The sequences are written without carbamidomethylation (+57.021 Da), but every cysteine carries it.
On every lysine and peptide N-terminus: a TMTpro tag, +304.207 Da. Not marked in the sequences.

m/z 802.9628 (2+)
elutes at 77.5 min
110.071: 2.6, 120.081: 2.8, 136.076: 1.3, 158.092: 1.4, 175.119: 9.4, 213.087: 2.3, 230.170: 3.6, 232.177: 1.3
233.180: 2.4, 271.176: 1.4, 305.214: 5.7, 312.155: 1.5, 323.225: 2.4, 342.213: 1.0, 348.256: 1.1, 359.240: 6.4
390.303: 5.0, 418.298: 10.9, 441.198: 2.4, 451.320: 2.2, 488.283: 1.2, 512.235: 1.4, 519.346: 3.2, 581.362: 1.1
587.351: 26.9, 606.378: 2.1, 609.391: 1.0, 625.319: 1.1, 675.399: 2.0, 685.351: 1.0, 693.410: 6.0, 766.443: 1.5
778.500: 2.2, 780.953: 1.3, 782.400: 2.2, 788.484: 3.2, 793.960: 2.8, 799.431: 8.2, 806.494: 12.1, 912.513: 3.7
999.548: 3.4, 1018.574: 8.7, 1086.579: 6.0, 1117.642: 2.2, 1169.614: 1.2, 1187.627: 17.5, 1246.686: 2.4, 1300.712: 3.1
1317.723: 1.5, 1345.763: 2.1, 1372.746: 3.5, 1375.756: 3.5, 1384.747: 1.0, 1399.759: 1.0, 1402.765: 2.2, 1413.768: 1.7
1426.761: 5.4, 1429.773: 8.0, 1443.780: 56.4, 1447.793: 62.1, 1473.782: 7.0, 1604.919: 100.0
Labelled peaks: y1 = 175.119, y3 = 359.240, y4 = 488.283, y5 = 587.351, y7 = 799.431, y8 = 912.513, y9 = 999.548, y10 = 1086.579, y11 = 1187.627, b1 = 418.298, b2 = 519.346, b3 = 606.378, b4 = 693.410, b5 = 806.494, b7 = 1018.574, b8 = 1117.642, b9 = 1246.686, b10 = 1317.723, y1-17 = 158.092, y2-17 = 271.176, y3-17 = 342.213, y6-17 = 685.351, y7-17 = 782.400, y11-18 = 1169.614, b4-18 = 675.399, b5-18 = 788.484, a1 = 390.303, a5 = 778.500, precursor-18^2 = 793.960, precursor = 1604.919, int PDV = 312.155, int PDVE = 441.198, int PDVEA = 512.235, int PDVEAL = 625.319, cleaved tag = 305.214
Candidate sequences:
* LTSSLPDVEALR, probability 99%
Mods: only the fixed ones | Chemical formula: C64[13C]7H122N16[15N]2O23 | Theoretical neutral mass: 1603.9106 Da | Matched intensity: 59% | Bond coverage: 10 of 11 | Observed mass: 1603.911 Da

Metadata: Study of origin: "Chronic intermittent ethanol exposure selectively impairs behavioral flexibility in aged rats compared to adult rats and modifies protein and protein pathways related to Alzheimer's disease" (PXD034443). The sample originates from Rattus norvegicus. Sample details: material: hippocampus; time: aged (70 weeks old at start); tmt mix: ethanol gavage and water gavage rats; fraction: 2. The digestion used trypsin. Instrument of acquisition: Q Exactive HF.